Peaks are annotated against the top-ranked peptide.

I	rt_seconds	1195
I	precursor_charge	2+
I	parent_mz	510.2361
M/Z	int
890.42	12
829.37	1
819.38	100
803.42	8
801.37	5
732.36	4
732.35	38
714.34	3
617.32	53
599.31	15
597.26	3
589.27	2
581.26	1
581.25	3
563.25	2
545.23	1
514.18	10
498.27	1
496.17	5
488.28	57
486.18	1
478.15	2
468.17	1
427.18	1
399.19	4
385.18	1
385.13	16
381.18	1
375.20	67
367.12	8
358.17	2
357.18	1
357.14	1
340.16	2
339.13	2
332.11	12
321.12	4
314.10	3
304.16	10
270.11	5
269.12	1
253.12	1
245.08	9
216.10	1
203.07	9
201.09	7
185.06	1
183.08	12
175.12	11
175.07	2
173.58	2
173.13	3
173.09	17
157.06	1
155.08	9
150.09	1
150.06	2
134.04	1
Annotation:
175.12: y1+ +R
304.16: y2+ +E
375.20: y3+ +A
488.28: y4+ +I
617.32: y5+ +E
732.35: y6+ +D
819.38: y7+ +S
890.42: y8+ +A
201.09: b2+ +EA
357.18: y3-H2O+
358.17: y3-NH3+
599.31: y5-H2O+
714.34: y6-H2O+
801.37: y7-H2O+
183.08: b2-H2O+
270.11: b3-H2O+
385.13: b4-H2O+
514.18: b5-H2O+
173.09: a2+
175.07: int(SD-CO)
185.06: int(SD-H2O)
203.07: int(SD)
245.08: int(DE)
332.11: int(SDE)
Best hit: EASDEIAER (confidence 99%)
PTMs: none
Theoretical neutral mass: 1018.4567 Da
Precursor error: +0.9 ppm
Share of listed intensity explained: 85%
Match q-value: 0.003
Protein's organism: Schaalia odontolytica
Observed mass: 1018.458 Da

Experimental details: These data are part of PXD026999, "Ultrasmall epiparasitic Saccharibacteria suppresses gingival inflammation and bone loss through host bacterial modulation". organism=Schaalia odontolytica. Conditions of this sample: material: cell wall; medium: brain heart infusion (BHI) broth; time: 24 h growth; extract: mutanolysin-released cell wall proteins. The digest was prepared with trypsin. Mass spectrometer used: Orbitrap Fusion.